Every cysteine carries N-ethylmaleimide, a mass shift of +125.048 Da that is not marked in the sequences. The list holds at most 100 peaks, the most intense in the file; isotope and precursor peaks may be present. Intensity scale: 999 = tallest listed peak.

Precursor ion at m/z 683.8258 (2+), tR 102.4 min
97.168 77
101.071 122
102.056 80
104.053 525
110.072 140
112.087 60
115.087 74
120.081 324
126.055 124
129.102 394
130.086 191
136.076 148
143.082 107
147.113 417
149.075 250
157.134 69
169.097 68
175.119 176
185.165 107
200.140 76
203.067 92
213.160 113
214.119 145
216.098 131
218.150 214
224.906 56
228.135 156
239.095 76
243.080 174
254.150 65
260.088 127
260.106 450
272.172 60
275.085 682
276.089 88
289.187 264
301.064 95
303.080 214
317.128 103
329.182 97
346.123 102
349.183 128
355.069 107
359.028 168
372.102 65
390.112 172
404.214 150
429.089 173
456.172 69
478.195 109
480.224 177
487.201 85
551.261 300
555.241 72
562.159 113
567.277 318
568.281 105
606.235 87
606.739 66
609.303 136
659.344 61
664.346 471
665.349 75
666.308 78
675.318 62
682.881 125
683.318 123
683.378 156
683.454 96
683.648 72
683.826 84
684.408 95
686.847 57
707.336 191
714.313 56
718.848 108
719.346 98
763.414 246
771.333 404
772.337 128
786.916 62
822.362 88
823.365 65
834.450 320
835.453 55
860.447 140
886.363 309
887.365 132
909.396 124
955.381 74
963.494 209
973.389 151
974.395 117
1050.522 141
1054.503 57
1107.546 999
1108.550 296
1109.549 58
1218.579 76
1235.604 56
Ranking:
* MQGSEAVLAMSSR | confident
Formula: C54H95N17O20S2; Precursor error: -0.7 ppm; Explained intensity: 35%; Residues the ladder does not order: none
Fragment matches:
immonium Q 101.071
immonium E 102.056
immonium M 104.053
immonium R-NH3 112.087
y1 175.119
b2-NH3 243.080
b2 260.106
b3 317.128
y3 349.183
y4 480.224
y5 551.261
y12-H2O^2 609.303
y6 664.346
y6 M+1 665.349
precursor-NH3^2 675.318
precursor^2 683.826
y7 763.414
y8 834.450
y8 M+1 835.453
y9 963.494
y10 1050.522
y11 1107.546
y11 M+1 1108.550
y11 M+2 1109.549
y12-NH3 1218.579
y12 1235.604

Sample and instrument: Sample origin: Drosophila melanogaster. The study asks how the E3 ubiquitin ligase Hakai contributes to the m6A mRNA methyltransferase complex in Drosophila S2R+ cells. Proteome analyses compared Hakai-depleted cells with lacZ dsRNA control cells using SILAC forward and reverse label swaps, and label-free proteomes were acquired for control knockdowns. Sample conditions: strain: S2R+; material: cells; genotype: control knockdown (lacZ dsRNA). Protease: trypsin. Run on Q Exactive Plus, fragmented with HCD.